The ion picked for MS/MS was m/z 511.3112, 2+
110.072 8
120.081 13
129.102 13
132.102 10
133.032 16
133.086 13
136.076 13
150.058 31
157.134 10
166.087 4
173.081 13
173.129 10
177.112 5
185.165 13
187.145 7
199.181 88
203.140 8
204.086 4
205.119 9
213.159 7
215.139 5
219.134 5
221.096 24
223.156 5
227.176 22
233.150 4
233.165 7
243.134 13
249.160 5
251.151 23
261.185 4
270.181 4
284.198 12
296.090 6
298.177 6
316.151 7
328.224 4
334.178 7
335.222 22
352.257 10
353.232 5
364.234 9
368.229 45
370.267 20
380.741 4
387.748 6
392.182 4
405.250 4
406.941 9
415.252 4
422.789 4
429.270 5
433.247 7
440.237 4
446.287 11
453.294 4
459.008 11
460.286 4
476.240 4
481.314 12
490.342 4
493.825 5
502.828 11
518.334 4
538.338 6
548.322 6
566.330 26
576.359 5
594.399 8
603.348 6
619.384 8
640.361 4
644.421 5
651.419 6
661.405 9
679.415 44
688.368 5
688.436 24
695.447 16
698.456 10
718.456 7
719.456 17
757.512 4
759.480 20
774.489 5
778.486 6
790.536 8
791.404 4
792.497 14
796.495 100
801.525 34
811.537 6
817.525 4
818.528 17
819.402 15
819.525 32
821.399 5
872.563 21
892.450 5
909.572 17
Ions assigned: {"imm(Y)": 136.076, "y(1)": 150.058, "y(2)": 221.096, "y(3)": 334.178, "b(3)": 405.250, "a(4)": 490.342, "b(4)": 518.334, "b(6)": 688.436, "b(7)": 801.525, "b(8)": 872.563}
Best candidate: LKYLGLLAM
Probability: 90%
Molecular formula: C49H84N10O11S; Theoretical neutral mass: 1020.6042 Da; Precursor error: +3.6 ppm; Explained intensity: 14%; Cleavages seen: 5 of 8; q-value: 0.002; Order taken from the database: L1-Y3, G5-L6
Another precursor seems to contribute: ILTTLIHLV/2 at m/z 511.83, with b(2) 227.176, b(3) 328.224, y(3) 368.229, b(4) 429.270, y(4) 481.314, y(5) 594.399, y(6) 695.447, b(7) 792.497, y(7) 796.495, y(8) 909.572

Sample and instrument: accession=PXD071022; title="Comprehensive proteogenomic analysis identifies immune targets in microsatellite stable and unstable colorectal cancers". The sample derives from Homo sapiens. Conditions of this sample: material: primary tumor tissue (colon); clinical group: colorectal adenocarcinoma; extract: HLA class I peptides (W6/32 immunoprecipitation). Protease digestion: not performed. What were the spectra measured on? Orbitrap Ascend.